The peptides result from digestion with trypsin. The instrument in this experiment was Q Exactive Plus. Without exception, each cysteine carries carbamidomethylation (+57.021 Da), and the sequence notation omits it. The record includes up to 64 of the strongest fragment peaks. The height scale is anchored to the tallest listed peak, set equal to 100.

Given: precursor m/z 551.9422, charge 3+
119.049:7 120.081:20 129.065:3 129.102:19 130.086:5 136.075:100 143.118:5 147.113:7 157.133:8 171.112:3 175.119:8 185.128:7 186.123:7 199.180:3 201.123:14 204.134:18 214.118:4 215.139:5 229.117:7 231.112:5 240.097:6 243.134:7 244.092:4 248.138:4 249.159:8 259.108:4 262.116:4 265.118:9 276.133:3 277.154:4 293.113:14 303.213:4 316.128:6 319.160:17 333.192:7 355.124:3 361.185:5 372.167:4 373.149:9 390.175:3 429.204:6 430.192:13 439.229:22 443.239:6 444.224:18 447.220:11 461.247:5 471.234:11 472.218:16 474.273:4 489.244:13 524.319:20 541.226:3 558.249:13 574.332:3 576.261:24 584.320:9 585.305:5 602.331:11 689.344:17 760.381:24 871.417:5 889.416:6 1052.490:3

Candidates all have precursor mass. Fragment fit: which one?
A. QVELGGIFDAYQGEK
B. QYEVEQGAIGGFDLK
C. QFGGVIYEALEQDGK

C: QFGGVIYEALEQDGK. Matched b and y fragment ions: 1 for A, 1 for B and 13 for C.

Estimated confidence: 0.99
Annotation: 120.081 F immonium, 129.102 y1-H2O, 130.086 y1-NH3, 136.075 Y immonium, 147.113 y1, 157.133 internal AL-CO, 185.128 internal AL, 186.123 y2-H2O, 204.134 y2, 214.118 internal GGV, 215.139 internal LE-CO, 243.134 internal LE, 244.092 internal QD, 248.138 a2, 249.159 internal IY-CO, 259.108 b2-NH3, 262.116 internal FGG, 265.118 internal YE-CO, 276.133 b2, 277.154 internal IY, 293.113 internal YE, 316.128 b3-NH3, 319.160 y3, 361.185 internal FGGV, 372.167 b4-H2O, 373.149 b4-NH3, 390.175 b4, 429.204 y4-H2O, 430.192 y4-NH3, 447.220 y4, 461.247 a5, 471.234 b5-H2O, 472.218 b5-NH3, 489.244 b5, 558.249 y5-H2O, 574.332 a6, 576.261 y5, 584.320 b6-H2O, 585.305 b6-NH3, 602.331 b6, 689.344 y6, 760.381 y7, 871.417 y8-H2O, 889.416 y8, 1052.490 y9